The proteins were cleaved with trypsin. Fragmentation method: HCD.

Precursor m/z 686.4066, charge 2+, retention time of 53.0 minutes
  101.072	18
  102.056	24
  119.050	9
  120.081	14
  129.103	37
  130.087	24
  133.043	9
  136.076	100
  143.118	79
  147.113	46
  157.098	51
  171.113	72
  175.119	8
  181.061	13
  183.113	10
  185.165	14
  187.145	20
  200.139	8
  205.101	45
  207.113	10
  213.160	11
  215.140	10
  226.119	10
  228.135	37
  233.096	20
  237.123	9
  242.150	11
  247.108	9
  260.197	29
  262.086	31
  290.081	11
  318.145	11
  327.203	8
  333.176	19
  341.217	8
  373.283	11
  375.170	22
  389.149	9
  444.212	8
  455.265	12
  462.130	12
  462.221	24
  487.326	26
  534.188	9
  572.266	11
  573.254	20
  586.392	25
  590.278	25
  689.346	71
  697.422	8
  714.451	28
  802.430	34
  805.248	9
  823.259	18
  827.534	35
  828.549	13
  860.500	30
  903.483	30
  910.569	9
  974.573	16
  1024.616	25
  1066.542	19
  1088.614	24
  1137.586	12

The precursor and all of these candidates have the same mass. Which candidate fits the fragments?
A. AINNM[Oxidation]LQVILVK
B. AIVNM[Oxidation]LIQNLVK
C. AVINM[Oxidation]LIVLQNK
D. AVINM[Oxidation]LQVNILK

Chosen: D (AVINM[Oxidation]LQVNILK). The b and y ion matches total 1 for A, 5 for B, 6 for C and 10 for D.

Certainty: secure
Fragment annotation: y1 147.113; y2 260.197; y3 373.283; y4 487.326; y5 586.392; y6 714.451; y7 827.534; y8 974.573; y9 1088.614; b2 171.113; y1-H2O 129.103; y1-NH3 130.087; y6-NH3 697.422; y8-CH4SO 910.569; y9-CH4SO 1024.616; a2 143.118; VIN internal 327.203; LQV internal 341.217; INM[Oxidation] internal 375.170; LQVN internal 455.265; imm Q 101.072
Likely interfering peptide: TMEGDC[Carbamidomethyl]EVAYTIVQEGEK (3+), giving b2 233.096; y3 333.176; y4 462.221; b5 534.188; y5 590.278; y6 689.346; y7 802.430; b7 823.259; y8 903.483; y9 1066.542; y10 1137.586